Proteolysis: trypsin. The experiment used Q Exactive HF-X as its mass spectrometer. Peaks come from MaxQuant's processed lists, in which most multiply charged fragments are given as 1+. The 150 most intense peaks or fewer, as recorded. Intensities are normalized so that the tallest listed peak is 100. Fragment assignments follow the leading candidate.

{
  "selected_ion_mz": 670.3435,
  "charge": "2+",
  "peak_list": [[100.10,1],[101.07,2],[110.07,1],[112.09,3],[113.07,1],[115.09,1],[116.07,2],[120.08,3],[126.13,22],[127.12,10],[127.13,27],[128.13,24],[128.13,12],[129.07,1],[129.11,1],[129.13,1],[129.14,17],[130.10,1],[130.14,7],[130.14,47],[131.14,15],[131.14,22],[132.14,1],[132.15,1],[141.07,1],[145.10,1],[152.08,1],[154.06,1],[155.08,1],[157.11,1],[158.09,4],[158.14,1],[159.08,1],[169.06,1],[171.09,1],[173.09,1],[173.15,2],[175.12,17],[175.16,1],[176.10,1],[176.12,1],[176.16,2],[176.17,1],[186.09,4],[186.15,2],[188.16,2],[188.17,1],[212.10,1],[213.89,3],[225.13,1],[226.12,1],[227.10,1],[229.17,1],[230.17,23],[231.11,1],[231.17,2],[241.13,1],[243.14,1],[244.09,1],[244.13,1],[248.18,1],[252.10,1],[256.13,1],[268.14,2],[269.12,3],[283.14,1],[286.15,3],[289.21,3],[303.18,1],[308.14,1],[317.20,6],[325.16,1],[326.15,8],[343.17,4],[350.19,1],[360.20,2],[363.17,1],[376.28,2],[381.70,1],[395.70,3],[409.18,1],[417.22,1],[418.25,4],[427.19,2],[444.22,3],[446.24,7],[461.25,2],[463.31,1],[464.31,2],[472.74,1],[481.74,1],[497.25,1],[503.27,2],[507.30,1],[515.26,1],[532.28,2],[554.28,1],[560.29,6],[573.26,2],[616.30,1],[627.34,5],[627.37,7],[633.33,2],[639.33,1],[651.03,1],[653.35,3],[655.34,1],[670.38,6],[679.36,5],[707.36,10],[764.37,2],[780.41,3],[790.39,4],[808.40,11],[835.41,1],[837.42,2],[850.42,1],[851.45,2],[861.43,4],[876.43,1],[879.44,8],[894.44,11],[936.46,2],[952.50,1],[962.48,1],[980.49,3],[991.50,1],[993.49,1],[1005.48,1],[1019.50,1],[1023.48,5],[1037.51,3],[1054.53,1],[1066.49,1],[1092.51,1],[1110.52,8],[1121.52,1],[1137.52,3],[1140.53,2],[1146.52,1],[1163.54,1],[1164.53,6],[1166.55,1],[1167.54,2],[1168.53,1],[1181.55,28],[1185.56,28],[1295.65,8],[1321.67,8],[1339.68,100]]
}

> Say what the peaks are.
175.12 = y1 +R; 303.18 = y2 +Q; 360.20 = y3 +G; 461.25 = y4 +T; 532.28 = y5 +A; 633.33 = y6 +T; 780.41 = y7 +F; 837.42 = y8 +G; 894.44 = y9 +G; 1023.48 = y10 +E; 317.20 = b1 +(+229.16)-S; 446.24 = b2 +E; 503.27 = b3 +G; 560.29 = b4 +G; 707.36 = b5 +F; 808.40 = b6 +T; 879.44 = b7 +A; 980.49 = b8 +T; 1037.51 = b9 +G; 157.11 = y1-H2O; 158.09 = y1-NH3; 286.15 = y2-NH3; 343.17 = y3-NH3; 444.22 = y4-NH3; 515.26 = y5-NH3; 616.30 = y6-NH3; 876.43 = y9-H2O; 1005.48 = y10-H2O; 790.39 = b6-H2O; 861.43 = b7-H2O; 962.48 = b8-H2O; 1019.50 = b9-H2O; 289.21 = a1; 418.25 = a2; 679.36 = a5; 851.45 = a7; 952.50 = a8; 1339.68 = parent; 244.09 = internal EGG; 363.17 = internal GGFT; 101.07 = immonium Q; 112.09 = immonium R-NH3; 120.08 = immonium F; 129.11 = immonium R; 230.17 = whole tag; 126.13 = tag reporter; 127.12 = tag reporter; 127.13 = tag reporter; 128.13 = tag reporter; 128.13 = tag reporter; 129.13 = tag reporter; 129.14 = tag reporter; 130.14 = tag reporter; 130.14 = tag reporter; 131.14 = tag reporter; 131.14 = tag reporter; 132.14 = tag reporter iso1; 132.15 = tag reporter iso1; 176.12 = y1 iso1; 231.17 = whole tag iso1

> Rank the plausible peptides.
(+229.16)-SEGGFTATGQR (prob. 0.99)

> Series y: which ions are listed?
y1, y2, y3, y4, y5, y6, y7, y8, y9 and y10.

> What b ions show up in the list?
b1, b2, b3, b4, b5, b6, b7, b8 and b9.